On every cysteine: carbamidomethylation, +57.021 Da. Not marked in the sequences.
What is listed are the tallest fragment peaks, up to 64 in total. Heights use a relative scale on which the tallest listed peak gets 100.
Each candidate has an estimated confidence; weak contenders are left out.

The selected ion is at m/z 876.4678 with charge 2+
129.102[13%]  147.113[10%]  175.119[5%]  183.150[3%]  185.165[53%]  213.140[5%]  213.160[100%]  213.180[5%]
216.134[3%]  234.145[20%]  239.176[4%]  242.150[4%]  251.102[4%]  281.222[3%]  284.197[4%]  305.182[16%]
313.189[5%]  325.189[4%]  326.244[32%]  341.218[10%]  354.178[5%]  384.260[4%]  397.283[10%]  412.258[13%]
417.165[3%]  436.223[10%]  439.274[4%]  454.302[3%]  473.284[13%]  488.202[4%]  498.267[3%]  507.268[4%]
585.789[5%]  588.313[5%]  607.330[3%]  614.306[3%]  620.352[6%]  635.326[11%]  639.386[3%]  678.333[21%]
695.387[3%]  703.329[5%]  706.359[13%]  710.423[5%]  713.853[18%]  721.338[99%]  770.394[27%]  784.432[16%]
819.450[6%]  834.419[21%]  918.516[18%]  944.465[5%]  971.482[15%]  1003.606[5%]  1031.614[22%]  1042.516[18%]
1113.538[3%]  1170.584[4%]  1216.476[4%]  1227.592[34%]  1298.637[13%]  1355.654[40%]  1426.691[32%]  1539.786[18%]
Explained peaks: {"213.160": "b2", "721.338": "y7", "185.165": "a2", "1355.654": "y15", "1227.592": "y13", "1426.691": "y16", "326.244": "b3", "770.394": "y17^2", "1031.614": "b12", "834.419": "y8", "678.333": "y15^2", "234.145": "y2", "713.853": "y16^2", "1539.786": "y17", "918.516": "b11", "1042.516": "y10", "305.182": "y3", "971.482": "y9", "1298.637": "y14", "129.102": "y1-H2O", "147.113": "y1", "436.223": "y4", "397.283": "b4", "703.329": "y7-H2O", "710.423": "b9", "1003.606": "a12", "313.189": "int IAGA", "585.789": "y12^2", "1170.584": "y12", "242.150": "int IAG", "488.202": "int PGMMA", "454.302": "b5", "216.134": "y2-H2O", "614.306": "y13^2", "639.386": "b8", "417.165": "int PGMM"}
Call: VIIAGAGGAAHLPGMMASK 99%
Mass error: -0.7 ppm
Bond coverage: 15 of 18
Protein: N5-carboxyaminoimidazole ribonucleotide mutase (purE, A1B450)
Protein positions: 64-82
Order not shown by the fragments: V1-I2, P13-M15

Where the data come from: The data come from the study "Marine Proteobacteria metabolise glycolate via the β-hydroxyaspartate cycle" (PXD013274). Derived from Paracoccus denitrificans PD1222. Recorded for this sample: strain: PD1222; material: cells; time: mid-exponential phase; extract: SDS lysate, tryptic peptides (SP3). Enzyme: trypsin. MS instrument: Q Exactive.